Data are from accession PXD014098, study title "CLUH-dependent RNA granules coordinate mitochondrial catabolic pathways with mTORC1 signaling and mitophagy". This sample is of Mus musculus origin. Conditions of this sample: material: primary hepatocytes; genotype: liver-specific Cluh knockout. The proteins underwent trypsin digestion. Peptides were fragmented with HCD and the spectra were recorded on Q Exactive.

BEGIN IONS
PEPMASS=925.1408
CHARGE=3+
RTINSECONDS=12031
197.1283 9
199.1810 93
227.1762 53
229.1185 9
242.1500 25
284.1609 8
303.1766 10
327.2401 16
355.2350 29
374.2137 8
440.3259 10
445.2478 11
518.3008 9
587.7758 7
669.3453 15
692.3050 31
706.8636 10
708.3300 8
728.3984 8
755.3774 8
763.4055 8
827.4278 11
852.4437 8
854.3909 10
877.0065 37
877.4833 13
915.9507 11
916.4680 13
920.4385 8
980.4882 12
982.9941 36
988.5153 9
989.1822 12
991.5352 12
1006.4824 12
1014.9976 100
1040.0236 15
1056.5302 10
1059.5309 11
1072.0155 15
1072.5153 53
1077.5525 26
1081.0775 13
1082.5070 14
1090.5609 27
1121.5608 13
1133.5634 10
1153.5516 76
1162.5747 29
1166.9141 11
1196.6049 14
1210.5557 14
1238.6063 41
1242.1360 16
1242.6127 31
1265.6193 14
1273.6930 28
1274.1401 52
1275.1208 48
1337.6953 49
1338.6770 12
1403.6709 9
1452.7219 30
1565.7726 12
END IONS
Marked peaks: {"303.18": "y(3)+ +GAR", "374.21": "y(4)+ +A", "445.25": "y(5)+ +A", "1337.70": "y(13)+", "669.35": "y(13)++", "1452.72": "y(14)+ +D", "1015.00": "y(20)++", "1072.02": "y(21)++ +N", "1153.55": "y(22)++ +Y", "1238.61": "y(24)++ +GL", "1274.14": "y(25)++ +A", "227.18": "b(2)+ +IL", "355.24": "b(4)+ +AG", "1273.69": "y(13)-CH4SO+", "982.99": "y(20)-CH4SO++", "1006.48": "y(20)-NH3++", "1040.02": "y(21)-CH4SO++", "1265.62": "y(25)-NH3++", "728.40": "b(7)-NH3+", "199.18": "a(2)+", "327.24": "a(4)+", "229.12": "int. ID", "242.15": "int. LAG"}
Top candidate: ILAGLYNPGDGHIDPYSLTM[+15.9949]ALAAGAR, confident, 99%
Formula: C123H193N33O38S; Calculated monoisotopic mass: 2772.3905 Da; Error: +3.6 ppm; Matched intensity: 54%; Source protein: Dimethylglycine dehydrogenase, mitochondrial (Dmgdh, Q9DBT9); Protein positions: 174-200; Stretches of unproven order: P8-I13, P15-L22, G25-R27